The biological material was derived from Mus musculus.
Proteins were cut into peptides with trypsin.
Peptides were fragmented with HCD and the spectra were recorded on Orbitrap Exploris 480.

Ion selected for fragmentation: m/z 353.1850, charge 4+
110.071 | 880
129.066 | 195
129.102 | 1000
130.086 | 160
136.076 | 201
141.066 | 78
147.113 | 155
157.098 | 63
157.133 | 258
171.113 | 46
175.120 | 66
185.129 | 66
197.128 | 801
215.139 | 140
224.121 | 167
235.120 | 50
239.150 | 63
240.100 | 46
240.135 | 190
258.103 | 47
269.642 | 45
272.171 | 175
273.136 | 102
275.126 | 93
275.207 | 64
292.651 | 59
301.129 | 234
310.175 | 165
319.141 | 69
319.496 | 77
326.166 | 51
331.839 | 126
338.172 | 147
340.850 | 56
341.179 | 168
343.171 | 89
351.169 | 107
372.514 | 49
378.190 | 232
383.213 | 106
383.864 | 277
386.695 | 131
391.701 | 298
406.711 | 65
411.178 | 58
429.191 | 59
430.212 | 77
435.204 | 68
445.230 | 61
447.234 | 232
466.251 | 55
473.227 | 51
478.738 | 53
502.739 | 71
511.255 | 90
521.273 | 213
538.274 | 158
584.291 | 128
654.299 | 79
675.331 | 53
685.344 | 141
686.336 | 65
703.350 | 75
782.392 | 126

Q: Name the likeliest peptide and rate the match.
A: ELEQKPTHHYK - high

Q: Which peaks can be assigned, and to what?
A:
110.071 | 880 H immonium
129.066 | 195 ?
129.102 | 1000 y1-H2O
130.086 | 160 y1-NH3
136.076 | 201 Y immonium
141.066 | 78 ?
147.113 | 155 y1
157.098 | 63 ?
157.133 | 258 ?
171.113 | 46 ?
175.120 | 66 ?
185.129 | 66 ?
197.128 | 801 ?
215.139 | 140 a2
224.121 | 167 y3^2
235.120 | 50 ?
239.150 | 63 ?
240.100 | 46 ?
240.135 | 190 ?
258.103 | 47 ?
269.642 | 45 ?
272.171 | 175 ?
273.136 | 102 ?
275.126 | 93 ?
275.207 | 64 ?
292.651 | 59 y4^2
301.129 | 234 ?
310.175 | 165 y2
319.141 | 69 ?
319.496 | 77 ?
326.166 | 51 ?
331.839 | 126 ?
338.172 | 147 ?
340.850 | 56 ?
341.179 | 168 ?
343.171 | 89 y5^2
351.169 | 107 ?
372.514 | 49 ?
378.190 | 232 ?
383.213 | 106 ?
383.864 | 277 ?
386.695 | 131 ?
391.701 | 298 y6^2
406.711 | 65 ?
411.178 | 58 ?
429.191 | 59 ?
430.212 | 77 y3-NH3
435.204 | 68 ?
445.230 | 61 ?
447.234 | 232 y3
466.251 | 55 ?
473.227 | 51 internal PTHH
478.738 | 53 ?
502.739 | 71 ?
511.255 | 90 ?
521.273 | 213 ?
538.274 | 158 ?
584.291 | 128 y4
654.299 | 79 ?
675.331 | 53 ?
685.344 | 141 y5
686.336 | 65 ?
703.350 | 75 ?
782.392 | 126 y6

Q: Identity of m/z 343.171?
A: m/z 343.171 is y5^2: the last 5 residues (THHYK), charge 2+.

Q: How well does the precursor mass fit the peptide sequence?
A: The theoretical m/z is 353.1848, which gives an error of +0.7 ppm.

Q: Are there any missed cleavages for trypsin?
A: None present.

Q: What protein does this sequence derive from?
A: WD repeat-containing protein 81 (Wdr81, Q5ND34), residues 1849 to 1859.